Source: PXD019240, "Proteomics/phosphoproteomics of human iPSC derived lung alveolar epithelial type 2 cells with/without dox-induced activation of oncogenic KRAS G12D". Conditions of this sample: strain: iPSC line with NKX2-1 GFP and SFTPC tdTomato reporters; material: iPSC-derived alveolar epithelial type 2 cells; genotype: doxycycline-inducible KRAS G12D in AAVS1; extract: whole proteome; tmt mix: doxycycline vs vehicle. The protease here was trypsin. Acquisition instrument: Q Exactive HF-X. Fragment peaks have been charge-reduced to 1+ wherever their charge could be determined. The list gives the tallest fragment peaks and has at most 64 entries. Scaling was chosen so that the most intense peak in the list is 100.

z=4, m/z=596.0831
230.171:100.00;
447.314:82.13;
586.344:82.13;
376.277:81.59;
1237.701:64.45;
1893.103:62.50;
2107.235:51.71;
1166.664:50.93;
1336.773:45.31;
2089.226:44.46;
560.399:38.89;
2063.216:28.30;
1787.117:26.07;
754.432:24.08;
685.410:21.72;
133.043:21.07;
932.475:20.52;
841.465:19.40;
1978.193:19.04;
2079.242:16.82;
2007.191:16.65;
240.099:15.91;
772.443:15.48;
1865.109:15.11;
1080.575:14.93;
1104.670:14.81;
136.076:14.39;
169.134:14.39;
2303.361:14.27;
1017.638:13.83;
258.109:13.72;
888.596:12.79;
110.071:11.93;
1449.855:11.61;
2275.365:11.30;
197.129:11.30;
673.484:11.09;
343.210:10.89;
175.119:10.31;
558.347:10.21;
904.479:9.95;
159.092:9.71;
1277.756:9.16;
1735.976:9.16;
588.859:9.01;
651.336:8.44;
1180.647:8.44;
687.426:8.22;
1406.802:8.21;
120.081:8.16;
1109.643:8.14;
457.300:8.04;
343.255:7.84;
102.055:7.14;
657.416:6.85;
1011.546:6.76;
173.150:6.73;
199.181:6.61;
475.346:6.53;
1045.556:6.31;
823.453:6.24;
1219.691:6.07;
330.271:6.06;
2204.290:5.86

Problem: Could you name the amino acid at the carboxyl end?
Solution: Lysine, written K.

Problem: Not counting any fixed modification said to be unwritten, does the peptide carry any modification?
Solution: Modified: yes (a TMT 6/10/11-plex tag on the N-terminus, carbamidomethylation on C7, a TMT 6/10/11-plex tag on K13, carbamidomethylation on C14 and a TMT 6/10/11-plex tag on K16).

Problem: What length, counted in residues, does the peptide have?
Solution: Its length is 16 residues.

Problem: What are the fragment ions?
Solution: y1 (376.277); y3 (651.336); y5 (1109.643); y6 (1166.664); y7 (1237.701); y8 (1336.773); y9 (1449.855); b1 (343.255); b3 (457.300); b4 (586.344); b5 (685.410); b6 (772.443); b7 (932.475); b8 (1045.556); y7-H2O (1219.691); b6-H2O (754.432); a4 (558.347); a5 (657.416); a7 (904.479); imm(E) (102.055); imm(C(cam)) (133.043); whole tag (230.171)

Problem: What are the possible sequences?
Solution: (tmt)-LGGEVSC(cam)LVAGTK(tmt)C(cam)DK(tmt) [very strong]

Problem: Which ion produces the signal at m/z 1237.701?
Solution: m/z 1237.701 is labelled y7, which refers to the last 7 residues (AGTKCDK), charge 1+.